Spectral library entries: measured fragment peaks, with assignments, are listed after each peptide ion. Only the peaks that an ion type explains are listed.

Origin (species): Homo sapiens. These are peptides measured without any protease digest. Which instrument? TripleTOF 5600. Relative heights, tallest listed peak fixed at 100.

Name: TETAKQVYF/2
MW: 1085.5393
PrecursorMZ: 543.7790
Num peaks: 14
72.0830 15 imm. V
136.0770 91 imm. Y
166.0890 56 y1
203.1010 100 a2
231.1000 43 b2
329.1510 45 y2
385.1720 17 b4-H2O
531.2840 33 b5
659.3260 20 b6
740.3900 19 b7-H2O
758.4080 62 b7
856.4620 64 y7
921.4590 30 b8
1086.5510 61 precursor
Confidence: high, 99%

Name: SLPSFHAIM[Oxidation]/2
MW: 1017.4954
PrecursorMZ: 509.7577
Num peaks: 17
110.0730 2 imm. H
166.0520 4 y1
173.1260 22 a2
201.1220 7 b2
209.1020 2 int. HA
279.1400 4 y2
322.1910 3 int. HAI
443.2030 4 int. SFHA
469.2200 10 int. PSFH
487.2380 4 y4
540.2580 15 int. PSFHA
653.3430 7 int. PSFHAI
721.3370 7 y6
754.3930 7 y7-CH4SO
800.3740 2 y7-H2O
818.3890 100 y7
1018.5090 4 precursor
Confidence: high, 99%

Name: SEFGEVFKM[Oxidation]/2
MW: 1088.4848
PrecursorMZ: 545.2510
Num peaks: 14
102.0560 21 imm. E
120.0810 89 imm. F
166.0530 38 y1
189.0850 93 a2
217.0820 100 b2
277.1210 24 y2-NH3
294.1430 28 y2
334.1400 33 int. EFG
441.2170 45 y3
540.2860 54 y4
550.2070 18 b5
873.4140 73 y7
924.4530 16 b8
1089.4860 45 precursor
Confidence: high, 99%